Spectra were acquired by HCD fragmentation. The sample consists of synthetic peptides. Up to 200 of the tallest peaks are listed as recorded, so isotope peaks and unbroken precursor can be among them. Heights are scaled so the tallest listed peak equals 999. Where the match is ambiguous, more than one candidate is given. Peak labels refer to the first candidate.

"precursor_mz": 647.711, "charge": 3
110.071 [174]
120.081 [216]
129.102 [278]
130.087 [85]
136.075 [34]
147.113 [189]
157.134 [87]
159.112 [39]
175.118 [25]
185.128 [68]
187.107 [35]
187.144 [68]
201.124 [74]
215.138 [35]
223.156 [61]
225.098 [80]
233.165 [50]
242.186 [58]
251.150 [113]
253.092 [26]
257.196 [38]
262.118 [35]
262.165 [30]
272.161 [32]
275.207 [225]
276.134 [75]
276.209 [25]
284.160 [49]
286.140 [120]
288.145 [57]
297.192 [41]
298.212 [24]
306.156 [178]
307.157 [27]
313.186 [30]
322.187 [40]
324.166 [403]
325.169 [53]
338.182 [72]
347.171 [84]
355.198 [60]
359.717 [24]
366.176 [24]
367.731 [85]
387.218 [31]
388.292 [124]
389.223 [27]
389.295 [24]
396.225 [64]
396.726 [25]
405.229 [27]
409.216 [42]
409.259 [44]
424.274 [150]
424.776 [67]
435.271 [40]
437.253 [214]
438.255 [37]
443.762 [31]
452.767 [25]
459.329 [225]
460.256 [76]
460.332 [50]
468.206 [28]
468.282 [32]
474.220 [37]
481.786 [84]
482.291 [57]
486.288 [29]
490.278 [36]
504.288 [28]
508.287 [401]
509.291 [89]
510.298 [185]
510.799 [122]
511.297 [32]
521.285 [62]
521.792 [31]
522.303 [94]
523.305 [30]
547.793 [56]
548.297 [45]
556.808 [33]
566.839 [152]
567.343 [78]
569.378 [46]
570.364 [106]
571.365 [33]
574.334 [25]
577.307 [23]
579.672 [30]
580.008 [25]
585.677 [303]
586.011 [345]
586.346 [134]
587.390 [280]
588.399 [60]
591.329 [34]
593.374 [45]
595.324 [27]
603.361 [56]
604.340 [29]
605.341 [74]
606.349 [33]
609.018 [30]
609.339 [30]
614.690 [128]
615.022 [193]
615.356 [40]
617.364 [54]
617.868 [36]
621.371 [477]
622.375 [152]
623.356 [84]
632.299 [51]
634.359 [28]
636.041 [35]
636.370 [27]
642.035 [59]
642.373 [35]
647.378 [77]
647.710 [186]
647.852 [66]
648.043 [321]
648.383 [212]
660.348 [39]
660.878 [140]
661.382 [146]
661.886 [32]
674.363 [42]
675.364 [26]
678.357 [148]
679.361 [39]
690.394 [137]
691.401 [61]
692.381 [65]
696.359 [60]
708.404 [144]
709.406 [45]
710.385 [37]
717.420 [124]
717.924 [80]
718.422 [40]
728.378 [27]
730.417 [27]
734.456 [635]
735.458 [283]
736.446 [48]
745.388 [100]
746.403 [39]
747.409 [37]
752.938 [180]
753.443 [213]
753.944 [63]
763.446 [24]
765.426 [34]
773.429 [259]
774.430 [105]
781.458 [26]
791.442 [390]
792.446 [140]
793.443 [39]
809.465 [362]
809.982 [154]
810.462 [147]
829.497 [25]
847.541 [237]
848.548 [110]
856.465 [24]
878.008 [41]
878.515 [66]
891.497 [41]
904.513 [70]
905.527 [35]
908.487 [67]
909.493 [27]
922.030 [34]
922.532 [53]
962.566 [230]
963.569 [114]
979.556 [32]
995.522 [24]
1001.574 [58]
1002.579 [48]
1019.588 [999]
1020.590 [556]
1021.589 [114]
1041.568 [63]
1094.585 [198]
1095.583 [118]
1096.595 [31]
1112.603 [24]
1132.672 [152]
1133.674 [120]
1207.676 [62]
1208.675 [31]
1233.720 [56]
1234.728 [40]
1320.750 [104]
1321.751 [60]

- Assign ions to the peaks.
  110.07 is imm H, 120.08 is imm F, 129.10 is y1-H2O, 130.09 is y1-NH3, 147.11 is y1, 157.13 is int LA-CO, 159.11 is a2, 185.13 is int LA, 187.11 is b2, 187.14 is int TL-CO, 201.12 is int IS, 215.14 is int TL, 223.16 is int HL-CO, 225.10 is int SH, 242.19 is int LK, 251.15 is int HL, 257.20 is y2-H2O, 272.16 is int AIS, 275.21 is y2, 276.13 is int FQ, 276.21 is y2 iso1, 286.14 is int LGD, 298.21 is int LAI, 306.16 is b3-H2O, 307.16 is b3-H2O iso1, 313.19 is int QAL, 322.19 is int HLA, 324.17 is b3, 325.17 is b3 iso1, 338.18 is int SHL, 347.17 is int FQA, 367.73 is y6++, 388.29 is y3, 389.30 is y3 iso1, 396.23 is b8-H2O++, 396.73 is b8-H2O++ iso1, 405.23 is b8++, 409.22 is int SHLA, 424.27 is y7++, 424.78 is y7++ iso1, 435.27 is int HLAI, 437.25 is b4, 438.26 is b4 iso1, 452.77 is b9-H2O++, 459.33 is y4, 460.26 is int LFQA, 460.33 is y4 iso1, 481.79 is y8++, 482.29 is y8++ iso1, 490.28 is b10++, 508.29 is b5, 509.29 is b5 iso1, 510.30 is y9++, 510.80 is y9++ iso1, 511.30 is y9++ iso2, 547.79 is b11++, 548.30 is b11++ iso1, 566.84 is y10++, 567.34 is y10++ iso1, 570.36 is y5-NH3, 571.37 is y5-NH3 iso1, 585.68 is y16+++, 586.01 is y16+++ iso1, 586.35 is y16+++ iso2, 587.39 is y5, 593.37 is a6, 603.36 is b6-H2O, 604.34 is b12++, 614.69 is y17+++, 615.02 is y17+++ iso1, 615.36 is y17+++ iso2, 617.36 is y11++, 617.87 is y11++ iso1, 621.37 is b6, 622.38 is b6 iso1, 642.04 is parent-NH3+++, 642.37 is parent-NH3+++ iso1, 647.71 is parent+++, 648.04 is parent+++ iso1, 648.38 is parent+++ iso2, 660.88 is y12++, 661.38 is y12++ iso1, 661.89 is y12++ iso2, 690.39 is b7-H2O, 691.40 is b7-H2O iso1, 708.40 is b7, 709.41 is b7 iso1, 717.42 is y13++, 717.92 is y13++ iso1, 718.42 is y13++ iso2, 734.46 is y6, 735.46 is y6 iso1, 752.94 is y14++, 753.44 is y14++ iso1, 753.94 is y14++ iso2, 791.44 is b8-H2O, 792.45 is b8-H2O iso1, 793.44 is b8-H2O iso2, 847.54 is y7, 848.55 is y7 iso1, 878.01 is y16++, 878.52 is y16++ iso1, 922.53 is b9, 962.57 is y8, 963.57 is y8 iso1, 979.56 is b10, 1001.57 is y9-H2O, 1002.58 is y9-H2O iso1, 1019.59 is y9, 1020.59 is y9 iso1, 1021.59 is y9 iso2, 1094.59 is b11, 1095.58 is b11 iso1, 1096.60 is b11 iso2, 1132.67 is y10, 1133.67 is y10 iso1, 1207.68 is b12, 1208.68 is b12 iso1, 1233.72 is y11, 1234.73 is y11 iso1, 1320.75 is y12, 1321.75 is y12 iso1

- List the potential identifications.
  VSHLAISTLGDLFQALKK 0.99